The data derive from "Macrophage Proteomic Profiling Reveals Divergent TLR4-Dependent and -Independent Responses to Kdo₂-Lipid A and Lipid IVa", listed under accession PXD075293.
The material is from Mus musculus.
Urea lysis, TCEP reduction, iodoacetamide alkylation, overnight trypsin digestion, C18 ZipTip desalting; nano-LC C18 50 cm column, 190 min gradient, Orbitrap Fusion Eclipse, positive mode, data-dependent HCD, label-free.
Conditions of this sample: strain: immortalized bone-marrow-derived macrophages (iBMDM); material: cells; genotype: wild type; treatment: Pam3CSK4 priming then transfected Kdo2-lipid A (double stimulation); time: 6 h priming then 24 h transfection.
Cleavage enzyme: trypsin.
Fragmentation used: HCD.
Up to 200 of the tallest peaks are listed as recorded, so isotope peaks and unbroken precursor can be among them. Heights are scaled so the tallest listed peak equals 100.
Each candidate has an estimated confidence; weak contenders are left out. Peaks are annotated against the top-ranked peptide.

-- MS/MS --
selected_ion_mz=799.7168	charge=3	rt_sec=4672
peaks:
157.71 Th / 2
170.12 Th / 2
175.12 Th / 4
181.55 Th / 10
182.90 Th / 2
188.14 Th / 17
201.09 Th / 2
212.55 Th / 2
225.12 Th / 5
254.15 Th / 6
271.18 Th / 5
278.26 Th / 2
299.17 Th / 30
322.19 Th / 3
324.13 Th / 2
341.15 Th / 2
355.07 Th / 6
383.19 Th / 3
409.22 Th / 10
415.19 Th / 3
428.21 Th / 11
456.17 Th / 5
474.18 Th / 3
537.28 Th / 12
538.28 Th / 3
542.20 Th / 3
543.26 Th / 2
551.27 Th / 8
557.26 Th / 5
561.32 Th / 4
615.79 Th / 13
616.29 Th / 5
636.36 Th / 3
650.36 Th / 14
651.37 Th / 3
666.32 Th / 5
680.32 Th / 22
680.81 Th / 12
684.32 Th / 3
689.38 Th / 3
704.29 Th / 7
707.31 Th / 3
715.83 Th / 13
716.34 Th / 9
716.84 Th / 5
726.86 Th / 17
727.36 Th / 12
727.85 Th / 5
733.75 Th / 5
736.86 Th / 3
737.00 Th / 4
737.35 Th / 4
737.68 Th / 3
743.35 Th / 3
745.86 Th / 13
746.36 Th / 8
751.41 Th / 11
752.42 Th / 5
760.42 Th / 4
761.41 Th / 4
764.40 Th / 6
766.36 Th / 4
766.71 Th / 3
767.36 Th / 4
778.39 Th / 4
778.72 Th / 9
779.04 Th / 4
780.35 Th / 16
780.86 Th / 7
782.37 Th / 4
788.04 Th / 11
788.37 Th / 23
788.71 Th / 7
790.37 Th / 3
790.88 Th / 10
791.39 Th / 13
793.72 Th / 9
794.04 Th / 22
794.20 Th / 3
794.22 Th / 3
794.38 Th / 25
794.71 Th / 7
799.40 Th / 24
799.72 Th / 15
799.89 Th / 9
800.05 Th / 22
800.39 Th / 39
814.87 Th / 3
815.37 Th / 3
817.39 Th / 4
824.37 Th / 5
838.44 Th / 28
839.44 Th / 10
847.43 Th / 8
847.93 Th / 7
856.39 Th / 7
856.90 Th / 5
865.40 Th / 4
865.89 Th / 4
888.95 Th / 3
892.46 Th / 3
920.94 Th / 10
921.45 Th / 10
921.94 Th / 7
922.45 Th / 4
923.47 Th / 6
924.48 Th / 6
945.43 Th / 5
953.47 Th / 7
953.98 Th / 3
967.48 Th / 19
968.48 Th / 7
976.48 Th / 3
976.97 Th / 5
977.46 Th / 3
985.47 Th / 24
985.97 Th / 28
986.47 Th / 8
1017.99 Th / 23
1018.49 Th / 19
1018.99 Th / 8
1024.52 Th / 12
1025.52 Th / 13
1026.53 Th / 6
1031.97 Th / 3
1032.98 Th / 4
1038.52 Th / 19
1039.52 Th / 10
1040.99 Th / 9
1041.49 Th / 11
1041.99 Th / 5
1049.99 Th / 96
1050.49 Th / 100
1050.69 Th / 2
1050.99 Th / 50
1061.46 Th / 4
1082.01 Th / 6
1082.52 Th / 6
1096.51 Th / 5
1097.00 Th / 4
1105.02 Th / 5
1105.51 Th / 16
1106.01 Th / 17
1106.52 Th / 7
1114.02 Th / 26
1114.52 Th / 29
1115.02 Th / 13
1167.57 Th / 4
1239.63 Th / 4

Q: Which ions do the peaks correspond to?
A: 175.12: y1+; 322.19: y2+; 409.22: y3+; 537.28: y4+; 650.36: y5+; 751.41: y6+; 838.44: y7+; 967.48: y8+; 1038.52: y9+; 1167.57: y10+; 726.86: y12++; 790.88: y13++; 847.43: y14++; 920.94: y15++; 985.47: y16++; 1049.99: y17++; 1114.02: y18++; 299.17: b2+; 428.21: b3+; 557.26: b4+; 704.29: b5+; 817.39: b6+; 945.43: b7+; 551.27: b8++; 615.79: b9++; 680.32: b10++; 715.83: b11++; 780.35: b12++; 782.37: y13-NH3++; 888.95: y15-CH4SO++; 953.47: y16-CH4SO++; 1017.99: y17-CH4SO++; 1040.99: y17-H2O++; 1105.02: y18-H2O++; 1105.51: y18-NH3++; 707.31: b11-NH3++; 814.87: b13-H2O++; 271.18: a2+; 793.72: precursor-H2O+++; 794.04: precursor-NH3+++; 799.72: precursor+++; 201.09: int EA; 415.19: int REE; 651.37: y5+ M+1; 680.81: b10++ M+1; 716.34: b11++ M+1; 716.84: b11++ M+2; 727.36: y12++ M+1; 752.42: y6+ M+1; 780.86: b12++ M+1; 791.39: y13++ M+1; 794.38: precursor-NH3+++ M+1; 794.71: precursor-NH3+++ M+2; 800.05: precursor+++ M+1; 800.39: precursor+++ M+2; 815.37: b13-H2O++ M+1; 839.44: y7+ M+1; 847.93: y14++ M+1; 953.98: y16-CH4SO++ M+1; 968.48: y8+ M+1; 985.97: y16++ M+1; 986.47: y16++ M+2; 1018.49: y17-CH4SO++ M+1; 1018.99: y17-CH4SO++ M+2; 1039.52: y9+ M+1; 1041.49: y17-H2O++ M+1; 1041.99: y17-H2O++ M+2; 1050.49: y17++ M+1; 1050.99: y17++ M+2; 1106.01: y18-NH3++ M+1; 1106.52: y18-NH3++ M+2; 1114.52: y18++ M+1; 1115.02: y18++ M+2

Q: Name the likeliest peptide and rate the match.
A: [Carbamidomethyl]-LQEEM[Oxidation]LQREEAESTLQSFR, probable

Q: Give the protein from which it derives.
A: Vimentin (Vim, P20152), residues 189 to 207.